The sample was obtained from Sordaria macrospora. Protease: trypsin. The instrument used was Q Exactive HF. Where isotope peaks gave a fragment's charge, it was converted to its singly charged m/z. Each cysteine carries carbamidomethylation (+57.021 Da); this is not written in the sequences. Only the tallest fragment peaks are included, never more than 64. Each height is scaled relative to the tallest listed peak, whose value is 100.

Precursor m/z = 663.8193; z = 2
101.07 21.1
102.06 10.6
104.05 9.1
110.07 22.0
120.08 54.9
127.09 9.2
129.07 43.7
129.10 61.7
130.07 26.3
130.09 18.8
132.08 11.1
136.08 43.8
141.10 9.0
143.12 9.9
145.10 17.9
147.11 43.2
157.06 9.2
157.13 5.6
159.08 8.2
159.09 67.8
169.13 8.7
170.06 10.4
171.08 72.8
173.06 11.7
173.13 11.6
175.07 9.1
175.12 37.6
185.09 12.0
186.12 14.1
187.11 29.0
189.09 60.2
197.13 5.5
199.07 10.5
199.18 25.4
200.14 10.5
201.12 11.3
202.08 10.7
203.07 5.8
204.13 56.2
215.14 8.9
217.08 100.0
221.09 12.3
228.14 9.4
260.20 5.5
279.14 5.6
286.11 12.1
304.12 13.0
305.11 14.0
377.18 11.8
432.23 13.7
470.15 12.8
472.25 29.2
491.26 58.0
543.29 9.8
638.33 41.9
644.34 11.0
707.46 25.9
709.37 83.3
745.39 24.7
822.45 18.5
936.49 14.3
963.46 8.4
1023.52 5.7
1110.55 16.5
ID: TDSSNIAFWTGK
Certainty: 99%
Formula: C59H87N15O20
Intensity explained: 55%
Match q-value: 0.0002
Source protein: 1,3-beta-glucan synthase (SMACR_05918, A0A8S9A113)
Residues: 1767-1778
Observed mass: 1325.624 Da
Assigned peaks:
  147.11 y1
  204.13 y2
  491.26 y4
  638.33 y5
  709.37 y6
  822.45 y7
  1110.55 y10
  217.08 b2
  304.12 b3
  129.10 y1-H2O
  130.09 y1-NH3
  186.12 y2-H2O
  187.11 y2-NH3
  199.07 b2-H2O
  286.11 b3-H2O
  189.09 a2
  157.06 internal SS-H2O
  159.08 internal TG
  175.07 internal SS
  200.14 internal NI-CO
  202.08 internal SN
  203.07 internal DS
  228.14 internal NI
  120.08 F immonium
  159.09 W immonium